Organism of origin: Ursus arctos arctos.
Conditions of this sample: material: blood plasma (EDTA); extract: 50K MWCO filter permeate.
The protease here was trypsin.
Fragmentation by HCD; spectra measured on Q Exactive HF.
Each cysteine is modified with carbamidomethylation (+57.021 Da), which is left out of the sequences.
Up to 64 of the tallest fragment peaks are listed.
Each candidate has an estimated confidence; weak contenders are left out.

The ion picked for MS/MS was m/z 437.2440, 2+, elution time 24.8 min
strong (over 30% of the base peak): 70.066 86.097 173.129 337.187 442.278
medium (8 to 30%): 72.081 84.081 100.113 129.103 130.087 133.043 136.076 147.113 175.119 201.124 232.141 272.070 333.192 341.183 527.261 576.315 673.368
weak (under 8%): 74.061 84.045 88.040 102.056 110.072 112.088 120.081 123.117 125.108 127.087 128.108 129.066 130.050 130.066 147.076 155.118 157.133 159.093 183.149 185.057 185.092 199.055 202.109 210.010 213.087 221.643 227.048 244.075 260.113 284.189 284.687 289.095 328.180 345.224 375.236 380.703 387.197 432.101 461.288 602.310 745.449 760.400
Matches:
- LSPDKWK [almost certain, 99%]
Mods: none
Formula: C41H64N10O11
Mass error: -2.5 ppm
Explained intensity: 56%
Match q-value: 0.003
Neutral mass: 872.473 Da
Stretches of unproven order: none
Peak identities: P immonium 70.07; K-NH3 immonium 84.08; L/I immonium 86.10; D immonium 88.04; y1-H2O 129.10; y1-NH3 130.09; y1 147.11; W immonium 159.09; a2 173.13; SP internal 185.09; b2 201.12; PD internal 213.09; y5-H2O++ 328.18; y2 333.19; y5++ 337.19; PDK internal 341.18; y6++ 380.70; y3 461.29; PDKW internal 527.26; y4 576.32; y5 673.37; y6 760.40